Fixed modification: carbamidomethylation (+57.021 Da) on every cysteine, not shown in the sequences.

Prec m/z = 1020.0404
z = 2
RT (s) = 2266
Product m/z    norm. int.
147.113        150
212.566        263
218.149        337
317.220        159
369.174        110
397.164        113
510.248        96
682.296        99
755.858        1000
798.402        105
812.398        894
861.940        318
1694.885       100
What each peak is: 147.11 is y1 +K, 218.15 is y2 +A, 317.22 is y3 +V, 397.16 is b4, 510.25 is b5 +L, 682.30 is b7 +GD, 755.86 is b14^2, 812.40 is b15^2 +L, 861.94 is b16^2 +V
Candidate: MAGHLGDERVTTQNLVVAK (prob. 0.90)
PTMs: none; Molecular formula: C86H147N27O28S; Calculated mass: 2038.0630 Da; Explained intensity: 85%; Cleavages seen: 8 of 18; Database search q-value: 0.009; From protein: Large ribosomal subunit protein uL3 (rplC, N0B3W3); Position in protein: 162-180

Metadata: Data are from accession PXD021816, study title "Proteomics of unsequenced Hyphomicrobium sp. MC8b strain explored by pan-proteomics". The analysed material came from Hyphomicrobium sp. MC8b. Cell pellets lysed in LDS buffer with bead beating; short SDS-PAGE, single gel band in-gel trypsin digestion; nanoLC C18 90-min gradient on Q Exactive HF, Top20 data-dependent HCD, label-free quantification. Recorded for this sample: strain: MC8b; material: cells; medium: mineral minimal medium; time: exponential phase; genome: PRJEB40967. The enzyme used for digestion was trypsin. Instrument = Q Exactive HF.